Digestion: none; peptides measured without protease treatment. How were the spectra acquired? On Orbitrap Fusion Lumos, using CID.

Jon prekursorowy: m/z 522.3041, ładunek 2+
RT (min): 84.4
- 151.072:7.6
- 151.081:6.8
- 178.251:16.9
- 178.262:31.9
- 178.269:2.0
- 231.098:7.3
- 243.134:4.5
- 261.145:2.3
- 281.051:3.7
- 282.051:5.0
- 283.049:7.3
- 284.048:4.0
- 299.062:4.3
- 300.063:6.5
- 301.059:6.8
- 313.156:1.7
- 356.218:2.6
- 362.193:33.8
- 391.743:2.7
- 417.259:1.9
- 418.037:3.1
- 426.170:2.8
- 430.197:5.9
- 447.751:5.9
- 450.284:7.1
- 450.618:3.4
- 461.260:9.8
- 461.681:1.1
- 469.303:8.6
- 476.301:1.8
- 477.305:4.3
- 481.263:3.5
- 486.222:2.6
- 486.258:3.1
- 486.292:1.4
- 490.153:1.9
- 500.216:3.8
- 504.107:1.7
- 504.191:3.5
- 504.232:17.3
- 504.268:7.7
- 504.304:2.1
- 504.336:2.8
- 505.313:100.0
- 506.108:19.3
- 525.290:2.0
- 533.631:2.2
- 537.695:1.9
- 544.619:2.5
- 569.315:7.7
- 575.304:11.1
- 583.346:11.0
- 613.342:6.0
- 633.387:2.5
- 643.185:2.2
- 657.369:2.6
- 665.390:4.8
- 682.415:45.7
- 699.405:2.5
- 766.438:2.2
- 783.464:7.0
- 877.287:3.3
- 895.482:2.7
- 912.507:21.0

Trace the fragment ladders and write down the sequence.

Neutral mass 1042.594 Da (precursor m/z 522.3041, 2+).

With water plus a proton (19.018) as the starting point, the y ladder from the C-terminus reads:
y2 261.145: +242.127 = perhaps E + L/I, or K + N (order unknown)
y3 362.193: +101.048 = T
y4 461.260: +99.067 = V
y5 575.304: +114.044 = N
Last y ion to MH+: 468.30 = a gap (residues unknown)

In the b series, reading runs from the N-terminus and begins at a proton (1.007):
b2 243.134: +242.127 = perhaps E + L/I, or K + N (order unknown)
b3 356.218: +113.084 = L/I
b4 469.303: +113.085 = L/I
b5 583.346: +114.043 = N
b6 682.415: +99.069 = V
b7 783.464: +101.049 = T
b8 912.507: +129.043 = E
MH+ - H2O - last b ion: 113.08 = L/I

Combined: (242.127 Da)LLNVTEL. These steps give only the mass of each gap. L stands for leucine or isoleucine, which have the same mass.

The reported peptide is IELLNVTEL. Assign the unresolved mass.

- IE: calculated 242.127, observed 242.127
The peptide's calculated mass is 1042.591 Da.

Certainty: 99%
Annotation:
- 243.134: b2+
- 261.145: y2+
- 356.218: b3+
- 362.193: y3+
- 461.260: y4+
- 469.303: b4+
- 575.304: y5+
- 583.346: b5+
- 665.390: b6-NH3+
- 682.415: b6+
- 766.438: b7-NH3+
- 783.464: b7+
- 895.482: b8-NH3+
- 912.507: b8+